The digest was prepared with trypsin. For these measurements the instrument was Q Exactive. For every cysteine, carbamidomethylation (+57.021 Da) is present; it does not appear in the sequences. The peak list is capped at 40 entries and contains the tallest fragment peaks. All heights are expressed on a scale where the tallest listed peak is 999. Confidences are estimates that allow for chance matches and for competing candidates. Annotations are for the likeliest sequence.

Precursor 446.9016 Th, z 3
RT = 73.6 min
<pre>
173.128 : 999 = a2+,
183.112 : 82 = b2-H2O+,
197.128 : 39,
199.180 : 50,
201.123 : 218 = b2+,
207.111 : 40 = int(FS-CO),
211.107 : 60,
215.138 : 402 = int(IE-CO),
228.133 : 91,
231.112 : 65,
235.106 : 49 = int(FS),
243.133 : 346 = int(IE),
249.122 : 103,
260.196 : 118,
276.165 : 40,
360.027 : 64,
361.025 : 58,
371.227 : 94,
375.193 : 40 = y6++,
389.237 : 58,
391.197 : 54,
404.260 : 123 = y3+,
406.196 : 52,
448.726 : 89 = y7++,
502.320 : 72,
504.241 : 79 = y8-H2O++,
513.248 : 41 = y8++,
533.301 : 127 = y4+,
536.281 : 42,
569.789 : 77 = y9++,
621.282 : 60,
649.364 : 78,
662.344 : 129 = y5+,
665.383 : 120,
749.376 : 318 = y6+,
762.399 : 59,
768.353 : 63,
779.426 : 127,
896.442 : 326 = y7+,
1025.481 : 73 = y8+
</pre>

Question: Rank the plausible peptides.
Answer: SLIEFSEETRK
How sure: firm

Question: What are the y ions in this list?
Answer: y3, y4, y5, y6, y7, y8 and y9.

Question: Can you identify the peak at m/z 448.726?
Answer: m/z 448.726: y7++, the last 7 residues (FSEETRK), charge 2+.